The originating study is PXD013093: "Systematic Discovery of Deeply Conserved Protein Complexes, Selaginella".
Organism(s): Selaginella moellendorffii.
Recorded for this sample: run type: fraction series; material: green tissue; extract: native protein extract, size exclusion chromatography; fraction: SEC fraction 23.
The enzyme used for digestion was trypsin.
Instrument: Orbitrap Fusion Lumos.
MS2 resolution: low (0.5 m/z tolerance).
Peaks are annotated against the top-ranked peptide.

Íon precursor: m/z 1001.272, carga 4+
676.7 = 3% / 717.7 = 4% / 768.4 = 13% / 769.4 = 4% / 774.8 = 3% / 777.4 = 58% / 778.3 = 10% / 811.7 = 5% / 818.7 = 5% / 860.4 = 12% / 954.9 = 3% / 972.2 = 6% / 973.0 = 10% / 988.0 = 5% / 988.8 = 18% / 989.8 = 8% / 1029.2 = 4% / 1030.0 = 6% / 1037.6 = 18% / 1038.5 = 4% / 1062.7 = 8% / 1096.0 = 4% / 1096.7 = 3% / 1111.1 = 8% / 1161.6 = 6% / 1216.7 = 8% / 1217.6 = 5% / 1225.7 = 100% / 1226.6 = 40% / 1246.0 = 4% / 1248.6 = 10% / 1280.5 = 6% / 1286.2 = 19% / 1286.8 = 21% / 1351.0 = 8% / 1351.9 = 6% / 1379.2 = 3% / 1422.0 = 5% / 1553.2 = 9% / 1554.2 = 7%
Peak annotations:
  777.4 y15(2+)
  860.4 b15(2+)
  988.0 b18(2+)
  1037.6 b19(2+)
  1111.1 b20(2+)
  1225.7 b22(2+)
  1379.2 b25(2+)
  973.0 b27(3+)
  1248.6 b35(3+)
  1286.2 b36(3+)
  1216.7 b22-H2O(2+)
Proposed sequence: TVFGDRPTKPDYN[Deamidated]NIPSAVFTQPPIGTVGLTEEQAIK - 20%; TVFGDRPTKPDYNN[Deamidated]IPSAVFTQPPIGTVGLTEEQAIK - 20%; anything else - 60%
The fragments leave the site open.
Precursor neutral mass: 4001.059 Da